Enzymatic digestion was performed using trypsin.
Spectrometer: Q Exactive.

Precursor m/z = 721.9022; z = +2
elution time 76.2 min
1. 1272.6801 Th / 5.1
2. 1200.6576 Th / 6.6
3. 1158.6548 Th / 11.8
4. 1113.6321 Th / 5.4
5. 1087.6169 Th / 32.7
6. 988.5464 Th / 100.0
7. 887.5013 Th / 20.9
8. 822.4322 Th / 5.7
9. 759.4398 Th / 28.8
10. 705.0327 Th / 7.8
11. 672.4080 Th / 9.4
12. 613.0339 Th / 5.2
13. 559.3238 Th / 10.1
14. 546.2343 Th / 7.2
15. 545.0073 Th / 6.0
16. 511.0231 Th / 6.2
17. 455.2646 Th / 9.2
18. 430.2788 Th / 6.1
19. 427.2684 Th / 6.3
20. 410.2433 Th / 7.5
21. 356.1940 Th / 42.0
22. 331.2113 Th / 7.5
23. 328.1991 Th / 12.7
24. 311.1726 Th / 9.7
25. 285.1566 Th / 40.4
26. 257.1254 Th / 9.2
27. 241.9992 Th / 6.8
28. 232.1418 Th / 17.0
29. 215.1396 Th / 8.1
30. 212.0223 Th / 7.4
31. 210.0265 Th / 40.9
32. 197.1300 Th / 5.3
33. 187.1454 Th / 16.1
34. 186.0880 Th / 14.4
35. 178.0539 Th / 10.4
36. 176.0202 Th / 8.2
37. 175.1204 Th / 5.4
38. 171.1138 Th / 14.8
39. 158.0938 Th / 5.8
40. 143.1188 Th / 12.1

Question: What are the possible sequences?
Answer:
* VANAVTQSIEVVGR, 99%

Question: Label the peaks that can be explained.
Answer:
143.1188  a2
158.0938  y1-NH3
171.1138  b2
175.1204  y1
186.0880  int(AN)
232.1418  y2
257.1254  int(ANA)
285.1566  b3
328.1991  a4
331.2113  y3
356.1940  b4
427.2684  a5
430.2788  y4
455.2646  b5
559.3238  y5
672.4080  y6
759.4398  y7
887.5013  y8
988.5464  y9
1087.6169  y10
1158.6548  y11

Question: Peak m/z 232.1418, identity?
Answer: The ion at m/z 232.1418 is y2, corresponding to the last 2 residues (GR), charge 1+.

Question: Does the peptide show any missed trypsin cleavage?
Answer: None were missed.

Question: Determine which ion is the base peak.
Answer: The peak at m/z 988.5464 is y9: the last 9 residues (TQSIEVVGR), charge 1+.